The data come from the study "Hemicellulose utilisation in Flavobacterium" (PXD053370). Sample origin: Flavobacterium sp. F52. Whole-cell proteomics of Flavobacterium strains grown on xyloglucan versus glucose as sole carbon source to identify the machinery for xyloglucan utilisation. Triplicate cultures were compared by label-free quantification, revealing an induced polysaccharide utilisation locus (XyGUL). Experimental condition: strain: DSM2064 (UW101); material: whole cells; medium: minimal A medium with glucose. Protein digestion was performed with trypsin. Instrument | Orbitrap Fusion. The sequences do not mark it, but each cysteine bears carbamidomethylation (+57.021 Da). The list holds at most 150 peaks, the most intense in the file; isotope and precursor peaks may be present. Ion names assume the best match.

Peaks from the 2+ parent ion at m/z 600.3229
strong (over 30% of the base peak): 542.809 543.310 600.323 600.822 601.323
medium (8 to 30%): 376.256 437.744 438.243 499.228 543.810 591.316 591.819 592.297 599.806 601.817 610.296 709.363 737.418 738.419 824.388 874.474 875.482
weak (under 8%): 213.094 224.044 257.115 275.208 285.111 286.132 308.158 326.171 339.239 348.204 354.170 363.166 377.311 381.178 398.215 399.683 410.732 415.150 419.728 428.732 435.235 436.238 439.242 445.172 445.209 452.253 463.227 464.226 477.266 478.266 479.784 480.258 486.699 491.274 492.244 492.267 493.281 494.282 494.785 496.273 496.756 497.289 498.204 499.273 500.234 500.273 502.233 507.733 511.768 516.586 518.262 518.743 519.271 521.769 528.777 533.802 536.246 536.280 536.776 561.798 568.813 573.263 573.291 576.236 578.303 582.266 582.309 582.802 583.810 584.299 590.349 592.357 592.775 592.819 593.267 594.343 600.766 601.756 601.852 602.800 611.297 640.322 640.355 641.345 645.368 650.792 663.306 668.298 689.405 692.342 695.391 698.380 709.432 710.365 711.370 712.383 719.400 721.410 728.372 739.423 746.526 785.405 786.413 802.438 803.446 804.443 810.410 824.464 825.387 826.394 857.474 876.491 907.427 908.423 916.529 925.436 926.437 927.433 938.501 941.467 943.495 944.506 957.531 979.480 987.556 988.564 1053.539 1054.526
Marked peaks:
* 275.208 = y2
* 376.256 = y3
* 491.274 = y4
* 590.349 = y5
* 737.418 = y6
* 874.474 = y7
* 437.744 = y7++
* 987.556 = y8
* 494.282 = y8++
* 542.809 = y9++
* 326.171 = b3
* 463.227 = b4
* 610.296 = b5
* 709.363 = b6
* 824.388 = b7
* 925.436 = b8
* 1053.539 = b9
* 719.400 = y6-H2O
* 428.732 = y7-H2O++
* 533.802 = y9-H2O++
* 308.158 = b3-H2O
* 907.427 = b8-H2O
* 518.262 = b9-H2O++
* 435.235 = a4
* 591.316 = precursor-H2O++
* 600.323 = precursor++
* 348.204 = int PLH
* 398.215 = int LHF
* 497.289 = int LHFV
* 499.228 = int HFVD
* 436.238 = a4 13C
* 438.243 = y7++ 13C
* 494.785 = y8++ 13C
* 500.234 = int HFVD 13C
* 543.310 = y9++ 13C
* 543.810 = y9++ 13C2
* 591.819 = precursor-H2O++ 13C
* 600.822 = precursor++ 13C
* 601.323 = precursor++ 13C2
* 611.297 = b5 13C
* 710.365 = b6 13C
* 711.370 = b6 13C2
* 738.419 = y6 13C
* 739.423 = y6 13C2
* 825.387 = b7 13C
* 826.394 = b7 13C2
* 875.482 = y7 13C
* 876.491 = y7 13C2
* 908.423 = b8-H2O 13C
* 926.437 = b8 13C
* 927.433 = b8 13C2
* 988.564 = y8 13C
Candidate sequences:
* DPLHFVDTKK | very strong
Modified residues: none
Precursor mass error: -2.8 ppm
Cleavages seen: 9 of 9
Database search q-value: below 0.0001
From protein: Acetyl-coenzyme A carboxylase carboxyl transferase subunit beta (accD, A0AAC9CY31)
Location: 82-91
Precursor neutral mass: 1198.631 Da
Stretches of unproven order: none